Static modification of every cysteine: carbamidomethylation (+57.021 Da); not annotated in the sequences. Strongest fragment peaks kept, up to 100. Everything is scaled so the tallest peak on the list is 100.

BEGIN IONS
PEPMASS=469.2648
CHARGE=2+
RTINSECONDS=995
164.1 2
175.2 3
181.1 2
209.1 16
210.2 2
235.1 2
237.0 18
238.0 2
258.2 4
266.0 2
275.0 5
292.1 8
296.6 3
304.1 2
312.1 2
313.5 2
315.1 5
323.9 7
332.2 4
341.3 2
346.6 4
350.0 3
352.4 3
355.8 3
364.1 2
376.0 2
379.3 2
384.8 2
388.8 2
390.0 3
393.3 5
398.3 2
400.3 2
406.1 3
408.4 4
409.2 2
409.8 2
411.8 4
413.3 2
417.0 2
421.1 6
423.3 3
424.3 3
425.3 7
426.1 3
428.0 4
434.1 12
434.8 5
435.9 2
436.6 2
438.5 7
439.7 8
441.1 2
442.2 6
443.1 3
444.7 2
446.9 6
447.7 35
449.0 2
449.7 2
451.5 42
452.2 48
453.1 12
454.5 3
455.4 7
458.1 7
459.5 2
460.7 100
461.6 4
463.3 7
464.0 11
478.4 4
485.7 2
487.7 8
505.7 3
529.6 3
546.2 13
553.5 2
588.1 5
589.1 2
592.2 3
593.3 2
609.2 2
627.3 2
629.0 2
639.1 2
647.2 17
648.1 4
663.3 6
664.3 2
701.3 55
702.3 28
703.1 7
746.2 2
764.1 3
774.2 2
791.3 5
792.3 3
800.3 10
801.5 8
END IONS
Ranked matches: {"HVINQAQK": "secure, 98%"}
Mods: none
Monoisotopic mass: 936.5141 Da
Error: +1.0 ppm
Bonds covered: 7 of 7
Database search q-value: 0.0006
Observed mass: 936.515 Da
Peak annotations:
275.0 → y2
588.1 → y5
701.3 → y6
800.3 → y7
237.0 → b2
464.0 → b4
592.2 → b5
663.3 → b6
791.3 → b7
209.1 → a2
589.1 → y5 13C
593.3 → b5 13C
664.3 → b6 13C
702.3 → y6 13C
792.3 → b7 13C

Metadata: This sample is of Escherichia coli origin. Recorded for this sample: method: C18 nanoLC, Orbitrap Fusion Lumos, positive mode, DDA CID. Proteins were subjected to digestion with trypsin. Fragmentation was carried out by CID. Fragment m/z values are accurate only to about 0.5.